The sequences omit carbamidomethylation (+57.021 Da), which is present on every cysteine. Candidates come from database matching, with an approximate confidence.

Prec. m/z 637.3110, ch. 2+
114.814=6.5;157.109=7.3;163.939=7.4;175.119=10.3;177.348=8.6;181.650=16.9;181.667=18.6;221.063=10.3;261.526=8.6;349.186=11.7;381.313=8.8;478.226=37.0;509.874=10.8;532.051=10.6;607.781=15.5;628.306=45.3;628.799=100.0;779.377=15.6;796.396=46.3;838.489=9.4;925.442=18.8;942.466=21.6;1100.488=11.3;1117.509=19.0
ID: RPQGELDESSR
Confidence in the match: good, 90%
PTMs: none
Share of listed intensity explained: 68%
Protein's organism: Mycobacterium tuberculosis
Order taken from the database: P2-D7
Ions assigned:
  628.80 precursor-NH3(2+)
  796.40 b7
  628.31 precursor-H2O(2+)
  478.23 y4
  1117.51 y10
  925.44 b8
  779.38 b7-NH3
  349.19 y3
  1100.49 y10-NH3
  175.12 y1
  157.11 y1-H2O

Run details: Sample species: Mycobacterium tuberculosis H37Rv. For digestion, trypsin was used. What were the spectra measured on? Orbitrap Eclipse.